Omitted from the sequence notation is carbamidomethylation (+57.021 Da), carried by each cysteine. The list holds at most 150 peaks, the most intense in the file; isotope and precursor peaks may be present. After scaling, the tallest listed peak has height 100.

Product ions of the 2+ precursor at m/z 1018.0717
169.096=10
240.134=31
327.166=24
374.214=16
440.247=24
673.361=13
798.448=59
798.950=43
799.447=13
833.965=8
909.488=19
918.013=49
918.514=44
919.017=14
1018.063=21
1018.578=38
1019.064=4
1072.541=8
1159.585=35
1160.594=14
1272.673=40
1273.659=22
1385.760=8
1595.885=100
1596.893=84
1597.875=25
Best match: ISPAAPLILSYHVALDQAR (prob. 99%)
Molecular formula: C93H151N25O26; Monoisotopic mass: 2034.1262 Da; Precursor error: +1.3 ppm; Bonds covered: 10 of 18; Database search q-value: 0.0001; Protein: Adenylosuccinate synthetase (purA, Q88DD8); Order not shown by the fragments: I1-S2, P3-A4, P6-L7, H12-V13, A14-D16, Q17-R19
Annotation: 169.096 = internal-PA; 240.134 = internal-PAA; 327.166 = internal-SPAA; 374.214 = y(3); 440.247 = b(5); 673.361 = y(6); 798.448 = y(14)++; 798.950 = y(14)++ iso1; 799.447 = y(14)++ iso2; 833.965 = y(15)++; 909.488 = y(8); 918.013 = y(17)++; 918.514 = y(17)++ iso1; 919.017 = y(17)++ iso2; 1018.063 = p++; 1072.541 = y(9); 1159.585 = y(10); 1160.594 = y(10) iso1; 1272.673 = y(11); 1385.760 = y(12); 1595.885 = y(14); 1596.893 = y(14) iso1

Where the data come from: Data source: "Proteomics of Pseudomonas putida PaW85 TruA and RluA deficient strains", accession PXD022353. Sample from Pseudomonas putida KT2440. Conditions of this sample: strain: PaW85 (KT2440 isogenic); material: whole cells; genotype: wild type; medium: M9 glucose + casamino acids; time: mid-log phase. Protein cleavage by trypsin. Analysis was carried out on LTQ Orbitrap XL.